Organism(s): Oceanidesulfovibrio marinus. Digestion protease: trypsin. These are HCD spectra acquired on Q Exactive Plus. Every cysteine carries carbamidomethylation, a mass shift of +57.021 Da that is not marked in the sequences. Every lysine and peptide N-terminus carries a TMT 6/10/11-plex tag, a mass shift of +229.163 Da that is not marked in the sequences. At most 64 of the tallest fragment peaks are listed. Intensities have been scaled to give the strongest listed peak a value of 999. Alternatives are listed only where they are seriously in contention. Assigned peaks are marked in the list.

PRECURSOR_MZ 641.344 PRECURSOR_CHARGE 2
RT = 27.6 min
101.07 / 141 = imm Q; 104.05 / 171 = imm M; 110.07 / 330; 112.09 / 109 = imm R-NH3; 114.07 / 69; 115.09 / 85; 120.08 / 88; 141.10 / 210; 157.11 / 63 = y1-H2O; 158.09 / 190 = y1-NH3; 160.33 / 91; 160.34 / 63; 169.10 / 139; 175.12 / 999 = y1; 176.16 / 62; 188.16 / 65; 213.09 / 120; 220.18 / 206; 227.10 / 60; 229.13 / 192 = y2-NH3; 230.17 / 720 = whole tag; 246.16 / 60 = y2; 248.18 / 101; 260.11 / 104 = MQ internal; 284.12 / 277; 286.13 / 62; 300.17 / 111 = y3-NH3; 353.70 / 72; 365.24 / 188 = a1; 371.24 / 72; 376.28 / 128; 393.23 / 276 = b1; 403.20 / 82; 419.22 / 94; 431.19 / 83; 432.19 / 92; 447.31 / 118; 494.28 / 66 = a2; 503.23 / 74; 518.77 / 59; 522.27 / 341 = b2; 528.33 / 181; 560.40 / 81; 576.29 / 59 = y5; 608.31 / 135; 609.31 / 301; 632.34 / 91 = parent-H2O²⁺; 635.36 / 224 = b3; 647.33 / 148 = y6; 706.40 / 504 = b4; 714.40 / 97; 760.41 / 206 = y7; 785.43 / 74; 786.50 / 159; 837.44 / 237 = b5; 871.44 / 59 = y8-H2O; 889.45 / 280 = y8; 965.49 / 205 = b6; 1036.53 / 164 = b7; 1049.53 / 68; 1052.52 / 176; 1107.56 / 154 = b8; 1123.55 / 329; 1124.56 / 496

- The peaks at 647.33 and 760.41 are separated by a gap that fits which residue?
  Gap 113.08: leucine or isoleucine (L/I), residue mass 113.08.

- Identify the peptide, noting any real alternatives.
  YEIAMQAAR, probability 0.99

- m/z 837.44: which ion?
  You are looking at b5 at m/z 837.44, which corresponds to the first 5 residues (YEIAM), charge 1+.

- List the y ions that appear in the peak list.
  y1, y2, y5, y6, y7 and y8.

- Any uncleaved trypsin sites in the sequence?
  No site was missed.